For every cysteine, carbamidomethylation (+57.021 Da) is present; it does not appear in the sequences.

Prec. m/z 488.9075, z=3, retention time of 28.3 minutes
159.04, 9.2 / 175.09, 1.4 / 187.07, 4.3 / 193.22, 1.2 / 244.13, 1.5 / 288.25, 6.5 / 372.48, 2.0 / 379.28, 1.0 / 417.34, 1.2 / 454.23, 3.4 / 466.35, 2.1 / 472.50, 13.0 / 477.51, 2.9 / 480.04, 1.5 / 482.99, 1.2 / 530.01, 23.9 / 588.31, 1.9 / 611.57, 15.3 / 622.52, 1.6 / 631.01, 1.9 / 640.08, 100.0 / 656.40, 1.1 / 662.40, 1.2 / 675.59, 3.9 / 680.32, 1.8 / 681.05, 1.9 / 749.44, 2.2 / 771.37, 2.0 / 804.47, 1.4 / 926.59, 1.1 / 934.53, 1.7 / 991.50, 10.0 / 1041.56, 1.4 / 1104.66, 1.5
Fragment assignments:
ion	m/z
y11++	640.08
y9++	530.01
y10++	611.57
y8++	472.50
a2	159.04
y2	288.25
b2	187.07
y12++	675.59
y6++	372.48
Peptide call: DAGYDAERVAELR
Confidence: confident, 99%
Other contenders: n/a
Molecular formula: C61H97N19O23
Mass error: +0.1 ppm
Matched intensity: 78%
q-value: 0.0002
Observed mass: 1463.701 Da
Order not shown by the fragments: A6-E7, R8-E11, L12-R13

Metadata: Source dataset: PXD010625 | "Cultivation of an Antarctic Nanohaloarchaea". Recorded for this sample: run type: fraction series; organism: Candidatus Nanohaloarchaeum antarcticus with Halorubrum lacusprofundi (enrichment co-culture); material: cells (whole cell protein extract); extract: SDS-PAGE gel slice, in-gel trypsin digest; fraction: gel slice 95-175 kDa. Proteins were proteolysed with trypsin. MS/MS acquired on Orbitrap Fusion Lumos. Low-resolution MS/MS; allow 0.5 m/z on fragment masses.